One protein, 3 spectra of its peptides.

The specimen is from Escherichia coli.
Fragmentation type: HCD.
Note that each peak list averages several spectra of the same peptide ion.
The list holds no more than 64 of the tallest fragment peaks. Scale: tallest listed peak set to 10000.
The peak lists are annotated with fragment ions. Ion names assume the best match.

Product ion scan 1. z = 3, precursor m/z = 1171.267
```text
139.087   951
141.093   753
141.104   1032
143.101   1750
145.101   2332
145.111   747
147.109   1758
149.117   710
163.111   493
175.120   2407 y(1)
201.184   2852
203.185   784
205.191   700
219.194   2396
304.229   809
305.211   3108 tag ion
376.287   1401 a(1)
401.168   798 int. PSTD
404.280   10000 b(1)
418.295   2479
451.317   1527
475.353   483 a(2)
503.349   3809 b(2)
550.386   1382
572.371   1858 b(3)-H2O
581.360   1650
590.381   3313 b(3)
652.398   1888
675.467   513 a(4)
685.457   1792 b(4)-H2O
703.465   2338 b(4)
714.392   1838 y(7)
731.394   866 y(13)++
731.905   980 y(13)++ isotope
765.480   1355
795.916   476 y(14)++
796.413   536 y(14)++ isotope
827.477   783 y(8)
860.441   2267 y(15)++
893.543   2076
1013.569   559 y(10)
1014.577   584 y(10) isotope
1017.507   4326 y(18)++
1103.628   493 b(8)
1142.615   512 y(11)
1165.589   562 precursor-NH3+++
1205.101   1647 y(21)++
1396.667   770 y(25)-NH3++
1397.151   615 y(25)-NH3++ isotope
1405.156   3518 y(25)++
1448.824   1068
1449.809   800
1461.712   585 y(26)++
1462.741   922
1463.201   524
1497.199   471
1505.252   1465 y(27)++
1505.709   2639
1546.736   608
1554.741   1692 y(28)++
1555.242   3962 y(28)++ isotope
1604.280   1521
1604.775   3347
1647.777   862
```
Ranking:
- (+304.21)-VVSLPSTDIFDAQDEEYRESVLPSNVAAR (99%)

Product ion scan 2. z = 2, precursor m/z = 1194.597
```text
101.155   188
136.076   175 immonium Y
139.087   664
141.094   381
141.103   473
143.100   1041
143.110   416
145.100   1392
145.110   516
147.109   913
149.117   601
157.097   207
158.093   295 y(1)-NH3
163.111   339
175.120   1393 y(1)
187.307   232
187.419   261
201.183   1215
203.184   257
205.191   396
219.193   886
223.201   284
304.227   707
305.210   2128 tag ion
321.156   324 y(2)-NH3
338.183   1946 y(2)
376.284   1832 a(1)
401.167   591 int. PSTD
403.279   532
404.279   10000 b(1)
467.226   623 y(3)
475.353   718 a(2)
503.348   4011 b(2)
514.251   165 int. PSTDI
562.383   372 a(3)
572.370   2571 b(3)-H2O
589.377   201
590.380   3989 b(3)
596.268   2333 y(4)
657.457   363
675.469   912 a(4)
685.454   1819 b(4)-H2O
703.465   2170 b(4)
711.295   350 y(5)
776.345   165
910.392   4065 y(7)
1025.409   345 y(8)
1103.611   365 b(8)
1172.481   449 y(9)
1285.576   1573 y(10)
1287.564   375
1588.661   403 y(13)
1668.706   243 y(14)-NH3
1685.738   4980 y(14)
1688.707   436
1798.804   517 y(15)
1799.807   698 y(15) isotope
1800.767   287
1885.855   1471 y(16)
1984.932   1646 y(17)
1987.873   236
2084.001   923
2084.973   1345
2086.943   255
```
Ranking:
- (+304.21)-VVSLPSTDIFDAQDEEYR (99%)

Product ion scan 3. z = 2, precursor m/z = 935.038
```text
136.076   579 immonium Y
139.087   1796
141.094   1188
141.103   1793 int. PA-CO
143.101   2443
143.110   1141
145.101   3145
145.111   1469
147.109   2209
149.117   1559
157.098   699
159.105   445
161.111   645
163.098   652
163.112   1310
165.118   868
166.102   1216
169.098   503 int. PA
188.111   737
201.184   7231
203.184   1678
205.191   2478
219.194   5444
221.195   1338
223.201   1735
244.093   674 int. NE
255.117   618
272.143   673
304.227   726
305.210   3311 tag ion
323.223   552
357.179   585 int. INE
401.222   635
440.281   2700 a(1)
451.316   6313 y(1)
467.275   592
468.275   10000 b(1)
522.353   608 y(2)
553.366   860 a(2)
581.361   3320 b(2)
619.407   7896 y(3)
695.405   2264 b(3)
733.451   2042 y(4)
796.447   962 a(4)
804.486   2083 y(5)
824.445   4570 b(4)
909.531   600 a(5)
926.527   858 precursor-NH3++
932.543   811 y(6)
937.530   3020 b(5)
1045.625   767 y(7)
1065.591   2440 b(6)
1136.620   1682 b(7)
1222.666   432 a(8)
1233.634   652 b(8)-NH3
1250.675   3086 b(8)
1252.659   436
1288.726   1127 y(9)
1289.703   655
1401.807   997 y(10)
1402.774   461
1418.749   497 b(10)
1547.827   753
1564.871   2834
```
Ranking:
- (+304.21)-YINELQANPAK(+304.21) (99%)

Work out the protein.
Transketolase 2 (tktB, P33570).

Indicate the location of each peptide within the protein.
YINELQANPAK (343-353), VVSLPSTDIFDAQDEEYR (579-596), VVSLPSTDIFDAQDEEYRESVLPSNVAAR (579-607).

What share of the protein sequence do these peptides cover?
The coverage comes to 40 of 667 residues, or 6%.